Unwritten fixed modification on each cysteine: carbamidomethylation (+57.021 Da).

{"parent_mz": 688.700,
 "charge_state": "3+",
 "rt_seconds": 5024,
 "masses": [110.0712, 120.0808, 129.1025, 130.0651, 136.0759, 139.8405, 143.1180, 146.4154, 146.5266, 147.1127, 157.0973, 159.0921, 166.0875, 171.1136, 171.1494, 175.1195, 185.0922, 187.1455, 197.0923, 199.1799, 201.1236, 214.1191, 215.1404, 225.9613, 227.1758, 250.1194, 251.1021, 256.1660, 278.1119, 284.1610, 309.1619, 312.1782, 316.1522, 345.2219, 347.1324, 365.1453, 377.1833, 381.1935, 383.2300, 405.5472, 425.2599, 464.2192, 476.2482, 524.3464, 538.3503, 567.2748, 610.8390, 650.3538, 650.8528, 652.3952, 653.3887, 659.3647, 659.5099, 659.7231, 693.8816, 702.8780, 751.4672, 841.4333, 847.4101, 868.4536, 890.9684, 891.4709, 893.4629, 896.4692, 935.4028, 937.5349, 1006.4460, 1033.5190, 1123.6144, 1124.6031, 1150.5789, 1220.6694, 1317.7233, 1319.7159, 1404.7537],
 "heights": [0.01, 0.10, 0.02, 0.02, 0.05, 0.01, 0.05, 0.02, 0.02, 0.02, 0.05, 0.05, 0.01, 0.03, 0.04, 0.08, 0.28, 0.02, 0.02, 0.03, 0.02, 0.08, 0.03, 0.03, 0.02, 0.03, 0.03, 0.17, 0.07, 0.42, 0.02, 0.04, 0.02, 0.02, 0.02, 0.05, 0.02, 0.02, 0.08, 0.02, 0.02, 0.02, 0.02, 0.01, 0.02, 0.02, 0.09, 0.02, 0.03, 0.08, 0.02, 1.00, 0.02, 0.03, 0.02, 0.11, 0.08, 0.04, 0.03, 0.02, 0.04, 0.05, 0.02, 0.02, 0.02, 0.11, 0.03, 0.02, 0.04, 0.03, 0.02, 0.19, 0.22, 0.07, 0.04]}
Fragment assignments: {"175.1195": "y1 +R", "312.1782": "y2 +H", "425.2599": "y3 +L", "538.3503": "y4 +L", "652.3952": "y5 +N", "937.5349": "y7 +WV", "1123.6144": "y8 +W", "1220.6694": "y9 +P", "610.8390": "y9^2", "1317.7233": "y10 +P", "659.3647": "y10^2", "1404.7537": "y11 +S", "702.8780": "y11^2", "841.4333": "y13^2 +NY", "890.9684": "y14^2 +V", "185.0922": "b2 +(+42.01)-AA", "284.1610": "b3 +V", "383.2300": "b4 +V", "650.8528": "y10-NH3^2", "693.8816": "y11-H2O^2", "157.0973": "a2", "256.1660": "a3", "143.1180": "int. AV-CO", "171.1136": "int. AV", "199.1799": "int. LL-CO", "214.1191": "int. VN", "227.1758": "int. LL", "250.1194": "int. NY-CO", "251.1021": "int. YS", "278.1119": "int. NY", "347.1324": "int. NYS-H2O", "365.1453": "int. NYS", "377.1833": "int. VNY", "381.1935": "int. PPW", "476.2482": "int. VVNY", "567.2748": "int. PPWW", "110.0712": "imm H", "136.0759": "imm Y", "159.0921": "imm W", "891.4709": "y14^2 iso1"}
Suggested sequence: (+42.01)-AAVVNYSPPWWVNLLHR - very high, 99%
Molecular formula: C99H142N26O23
Share of listed intensity explained: 81%
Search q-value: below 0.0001
Precursor neutral mass: 2063.078 Da
Order not shown by the fragments: A1-A2, N5-Y6, W11-V12

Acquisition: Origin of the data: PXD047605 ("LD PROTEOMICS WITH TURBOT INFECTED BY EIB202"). The sample is from Scophthalmus maximus. Sample details: material: liver lipid droplets; time: 48 hours post-injection; treatment: PBS injection (control). Proteins were subjected to digestion with trypsin. Acquisition details: instrument Q Exactive HF, fragmentation HCD.